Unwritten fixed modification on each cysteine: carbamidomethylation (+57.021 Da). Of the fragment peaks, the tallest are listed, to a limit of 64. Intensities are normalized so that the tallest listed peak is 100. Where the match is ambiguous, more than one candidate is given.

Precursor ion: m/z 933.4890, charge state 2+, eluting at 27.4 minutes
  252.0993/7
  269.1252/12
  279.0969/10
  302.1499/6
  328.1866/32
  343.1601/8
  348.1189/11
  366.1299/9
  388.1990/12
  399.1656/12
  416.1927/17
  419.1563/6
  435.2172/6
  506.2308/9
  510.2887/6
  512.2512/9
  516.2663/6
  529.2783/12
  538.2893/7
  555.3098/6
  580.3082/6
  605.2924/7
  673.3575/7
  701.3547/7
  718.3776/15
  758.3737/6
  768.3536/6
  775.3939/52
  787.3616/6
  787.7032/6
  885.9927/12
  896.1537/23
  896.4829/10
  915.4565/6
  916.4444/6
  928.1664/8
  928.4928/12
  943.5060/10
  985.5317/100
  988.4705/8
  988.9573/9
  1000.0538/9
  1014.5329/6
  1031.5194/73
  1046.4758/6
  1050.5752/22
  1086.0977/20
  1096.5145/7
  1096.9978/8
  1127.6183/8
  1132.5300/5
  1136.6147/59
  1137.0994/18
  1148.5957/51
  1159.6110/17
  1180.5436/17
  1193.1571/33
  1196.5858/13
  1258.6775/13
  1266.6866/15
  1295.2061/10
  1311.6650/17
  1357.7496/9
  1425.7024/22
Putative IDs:
- VIDLNYYPIPTAASSNK, probability 90%
Formula: C85H132N20O27 | Calculated monoisotopic mass: 1864.9571 Da | Explained intensity: 35% | Backbone bonds with an ion: 7 of 16 | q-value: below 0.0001
Annotation: {"985.5317": "y10", "775.3939": "y8", "1148.5957": "y11", "328.1866": "b3", "1425.7024": "y13", "1311.6650": "y12", "718.3776": "b6", "388.1990": "y8++", "343.1601": "DLN internal", "538.2893": "b5-NH3", "701.3547": "b6-NH3", "555.3098": "b5", "435.2172": "y4", "758.3737": "y8-NH3"}
Another precursor seems to contribute: NPGFITATIDGKEVVVKPGTNMIEAAK (3+, m/z 934.17): b3 269.1252, b4 416.1927, b5 529.2783, y10 1031.5194, y11 1159.6110, y12 1258.6775, y13 1357.7496

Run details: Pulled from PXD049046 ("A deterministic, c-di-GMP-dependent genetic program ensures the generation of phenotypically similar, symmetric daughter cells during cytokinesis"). The sample was obtained from Myxococcus xanthus. The sample: material: cells; treatment: biotin 100 µM and cephalexin 35 µg/ml; time: 4 h; medium: 1% CTT liquid medium; extract: streptavidin enrichment of biotinylated proteins, on-bead tryptic digest. Digestion: trypsin. Data were collected with HCD fragmentation on Orbitrap Exploris 480.